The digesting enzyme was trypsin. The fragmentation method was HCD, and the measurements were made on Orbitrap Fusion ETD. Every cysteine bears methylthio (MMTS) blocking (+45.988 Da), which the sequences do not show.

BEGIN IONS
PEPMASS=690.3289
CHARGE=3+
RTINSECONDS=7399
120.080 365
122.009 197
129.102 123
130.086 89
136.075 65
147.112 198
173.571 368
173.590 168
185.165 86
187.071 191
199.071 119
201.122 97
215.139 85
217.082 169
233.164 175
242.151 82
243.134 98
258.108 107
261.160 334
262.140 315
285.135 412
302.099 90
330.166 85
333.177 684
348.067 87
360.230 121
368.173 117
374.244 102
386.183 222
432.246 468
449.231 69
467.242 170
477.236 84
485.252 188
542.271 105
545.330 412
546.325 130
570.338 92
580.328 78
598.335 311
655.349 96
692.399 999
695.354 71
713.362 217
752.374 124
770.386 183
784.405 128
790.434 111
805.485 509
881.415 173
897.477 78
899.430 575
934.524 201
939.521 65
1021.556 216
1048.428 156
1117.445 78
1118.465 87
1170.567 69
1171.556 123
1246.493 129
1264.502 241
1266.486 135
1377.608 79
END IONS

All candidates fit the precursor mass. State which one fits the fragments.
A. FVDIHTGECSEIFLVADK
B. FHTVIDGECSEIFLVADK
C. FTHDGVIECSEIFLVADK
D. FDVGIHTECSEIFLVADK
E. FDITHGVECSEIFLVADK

Answer: B
b and y ions matched in the spectrum: 16 for A, 19 for B, 16 for C, 15 for D and 16 for E.

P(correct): 98%
Fragment annotation: 120.08 -> imm F; 129.10 -> y1-H2O; 130.09 -> y1-NH3; 147.11 -> y1; 187.07 -> internal GE; 199.07 -> internal SE-H2O; 201.12 -> internal TV; 215.14 -> internal EI-CO; 217.08 -> internal SE; 233.16 -> internal IF-CO; 243.13 -> internal EI; 261.16 -> internal IF; 262.14 -> y2; 285.14 -> b2; 302.10 -> internal DGE; 330.17 -> internal SEI; 333.18 -> y3; 360.23 -> internal FLV; 368.17 -> b3-H2O; 374.24 -> internal IFL; 386.18 -> b3; 432.25 -> y4; 467.24 -> b4-H2O; 477.24 -> internal SEIF; 485.25 -> b4; 545.33 -> y5; 570.34 -> a5; 580.33 -> b5-H2O; 598.34 -> b5; 692.40 -> y6; 695.35 -> b6-H2O; 713.36 -> b6; 752.37 -> b7-H2O; 770.39 -> b7; 805.49 -> y7; 881.42 -> b8-H2O; 899.43 -> b8; 934.52 -> y8; 1021.56 -> y9; 1048.43 -> b9; 1117.45 -> b10-H2O; 1170.57 -> y10; 1246.49 -> b11-H2O; 1264.50 -> b11